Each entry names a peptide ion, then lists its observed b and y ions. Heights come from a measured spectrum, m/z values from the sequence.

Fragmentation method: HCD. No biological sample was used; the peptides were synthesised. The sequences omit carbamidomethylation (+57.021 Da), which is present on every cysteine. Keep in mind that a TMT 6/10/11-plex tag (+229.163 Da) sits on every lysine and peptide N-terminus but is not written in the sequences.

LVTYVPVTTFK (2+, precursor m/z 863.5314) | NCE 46
543.3704:1000 b3;343.2543:820 b1;442.3227:480 b2;706.4337:400 b4;
376.2757:370 y1;523.3442:230 y2;921.5607:160 y6;624.3918:150 y3;
725.4395:150 y4;805.5021:120 b5;824.5079:30 y5;692.4079:10 y10^2;
1020.6291:10 y7

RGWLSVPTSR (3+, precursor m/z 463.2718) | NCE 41
460.2514:1000 y4;175.1190:650 y1;415.2477:510 b5^2;646.3519:300 y6;
363.1987:270 y3;262.1510:190 y2;464.7820:190 b6^2;829.4882:170 b5;
222.1500:150 b2^2;230.6293:150 y4^2;371.7317:150 b4^2;315.1897:140 b3^2;
193.6393:110 b1^2;559.3198:110 y5;629.3721:100 b3;742.4562:90 b4;
759.4359:80 y7;386.2713:60 b1;443.2928:60 b2;928.5566:50 b6;
1002.5367:50 y9;513.3083:30 b7^2;945.5153:20 y8;563.8322:10 b8^2

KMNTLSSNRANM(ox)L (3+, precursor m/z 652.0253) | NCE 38
467.2832:1000 b4^2;416.7594:830 b3^2;523.8253:787 b5^2;567.3413:596 b6^2;
294.2177:511 b1^2;667.8788:468 b8^2;610.8573:362 b7^2;359.7379:277 b2^2;
908.4254:192 y8;587.4281:149 b1;279.1373:106 y2;745.9293:85 b9^2;
838.4694:85 b11^2;1021.5095:85 y9;132.1019:64 y1;781.4479:64 b10^2;
933.5592:64 b4;1122.5571:43 y10

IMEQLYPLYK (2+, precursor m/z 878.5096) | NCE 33
749.4759:1000 y4;844.4800:500 b5;1007.5433:430 b6;731.3959:380 b4;
343.2543:370 b1;376.2757:310 y1;912.5392:310 y5;603.3373:260 b3;
539.3391:230 y2;474.2948:180 b2;1025.6233:100 y6;1413.7649:80 y9;
1153.6819:60 y7;1282.7245:60 y8;1217.6802:50 b8;652.4232:40 y3;
1380.7435:30 b9;1104.5961:10 b7

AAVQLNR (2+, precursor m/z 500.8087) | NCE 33
175.1190:1000 y1;599.3714:910 b4;471.3128:560 b3;712.4555:470 b5;
826.4984:350 b6;700.4100:340 y6;301.2073:260 b1;372.2444:260 b2;
530.3045:120 y4;629.3729:110 y5;289.1619:60 y2;402.2459:60 y3

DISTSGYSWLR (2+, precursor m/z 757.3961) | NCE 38
345.1971:1000 b1;175.1190:670 y1;1169.5950:460 y10;1040.5098:350 b8;
790.4144:330 b6;1056.5109:260 y9;458.2812:240 b2;953.4777:240 b7;
545.3132:180 b3;733.3929:140 b5;868.4312:120 y7;969.4789:120 y8;
646.3609:110 b4;781.3992:100 y6;1339.6731:100 b10;288.2030:80 y2;
474.2823:70 y3;1226.5891:60 b9;561.3143:50 y4;724.3777:30 y5

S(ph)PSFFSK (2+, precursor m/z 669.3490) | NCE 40
397.1686:1000 b1;376.2757:860 y1;463.3078:850 y2;941.5294:840 y6;
610.3762:670 y3;757.4446:290 y4;844.4766:220 y5;471.2683:50 y6^2

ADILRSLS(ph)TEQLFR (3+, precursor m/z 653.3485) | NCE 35
416.2343:1000 b2;175.1190:890 y1;399.7554:500 b5^2;529.3184:490 b3;
563.3300:310 y4;793.4203:300 y6;642.4024:240 b4;499.8134:210 b7^2;
322.1874:190 y2;443.2714:180 b6^2;692.3726:180 y5;771.9056:120 y12^2;
435.2714:100 y3;301.2073:90 b1

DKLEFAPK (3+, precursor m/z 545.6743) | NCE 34
546.3287:1000 b5^2;472.7945:910 b4^2;473.3285:820 y2;581.8472:800 b6^2;
645.9129:510 y7^2;691.4340:320 y4;544.3656:240 y3;345.1971:200 b1;
408.2732:180 b3^2;351.7312:160 b2^2;376.2757:160 y1;1162.6873:160 b6;
237.1679:110 y2^2;820.4766:90 y5;933.5607:80 y6;1091.6501:80 b5;
944.5817:60 b4

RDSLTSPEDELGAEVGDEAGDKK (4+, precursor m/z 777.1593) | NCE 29
817.4435:1000 y12^2;615.8118:730 b9^2;680.3331:690 b10^2;639.3587:570 y8^2;
688.8929:440 y9^2;736.8751:370 b11^2;367.2704:360 y2^2;753.4142:340 y10^2;
865.4257:320 b14^2;553.3345:300 y6^2;765.3859:270 b12^2;873.9855:260 y13^2;
788.9328:230 y11^2;800.9044:210 b13^2;938.5068:190 y14^2;558.2983:160 b8^2;
488.8132:140 y5^2;1359.6589:120 b10;889.4941:110 b6;610.8480:100 y7^2;
996.0203:100 y15^2;1230.6163:100 b9;376.2757:90 y1;445.2507:90 b6^2;
914.9600:90 b15^2;251.1528:80 b2^2;1277.7102:80 y8;733.5336:70 y2;
1000.9841:70 b17^2;453.2946:60 y4^2;1187.0482:60 b21^2;1360.6793:60 y22^2;
739.7144:50 y17^3;1109.0680:50 y17^2;401.7346:40 b5^2;501.2982:40 b2;
802.4620:40 b5;905.5820:40 y4;1060.5416:40 y16^2;1065.5055:40 b18^2;
1115.5895:40 b8;493.7770:30 b7^2;1105.6617:30 y6;1220.6887:30 y7;
1472.7430:30 b11;294.6688:20 b3^2;424.7839:20 y3^2;701.4144:20 b4;
943.4706:20 b16^2;976.6191:20 y5;1152.5840:20 y18^2;1376.7786:20 y9;
1529.7645:20 b12;386.2713:10 b1;545.2981:10 y12^3;1729.8442:10 b14

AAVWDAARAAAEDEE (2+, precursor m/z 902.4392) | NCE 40
372.2444:1000 b2;301.2073:780 b1;471.3128:600 b3;772.4191:470 b5;
1032.4592:360 y10;764.3913:200 b13^2;843.4562:150 b6;535.8008:110 b8^2;
657.3922:110 b4;914.4933:70 b7;148.0604:50 y1;706.8778:50 b12^2;
1333.5656:50 y12;1147.4862:40 y11;571.3194:30 b9^2;606.8380:30 b10^2;
642.3565:30 b11^2;277.1030:20 y2;392.1300:20 y3;828.9126:20 b14^2;
890.3850:20 y8;961.4221:20 y9;1432.6339:20 y13;1503.6710:20 y14;
592.2097:10 y5

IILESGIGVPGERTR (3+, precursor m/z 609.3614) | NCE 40
842.5185:1000 b6;358.1959:780 y6^2;715.3846:780 y6;456.3383:610 b2;
569.4224:560 b3;343.2543:460 b1;1012.6240:420 b8;698.4650:390 b4;
785.4970:250 b5;175.1190:200 y1;871.4744:180 y8;564.8096:170 y11^2;
742.4150:160 y14^2;216.6375:150 y3^2;955.6025:150 b7;276.1666:100 y2;
685.8730:100 y13^2;432.2677:80 y3;436.2408:80 y8^2;407.7301:60 y7^2;
618.3318:60 y5;629.3309:60 y12^2;1128.6119:50 y11;492.7829:40 y9^2;
521.2936:40 y10^2;826.4827:40 b14^2;1041.5800:30 y10;1257.6545:30 y12;
309.6695:20 y5^2;561.3104:20 y4;775.9588:20 b13^2;984.5585:20 y9;
1370.7386:20 y13

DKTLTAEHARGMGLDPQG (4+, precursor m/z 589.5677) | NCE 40
685.7068:1000 b15^3;609.3607:360 b7^2;609.6697:340 b13^3;345.1971:200 b1;
301.1506:190 y3;458.7970:180 b4^2;509.3209:180 b5^2;647.3644:160 b14^3;
544.8394:150 b6^2;402.2550:130 b3^2;914.0010:100 b13^2;527.9753:90 b10^3;
204.0979:80 y2;452.2625:80 b8^3;713.4088:70 b9^2;351.7312:60 b2^2;
590.6626:60 b12^3;671.0246:60 y17^3;677.8902:60 b8^2;546.9824:30 b11^3;
1028.0565:30 b15^2;475.9416:20 b9^3;803.5027:20 b3;970.5430:20 b14^2;
1217.7142:20 b7;791.4593:10 b10^2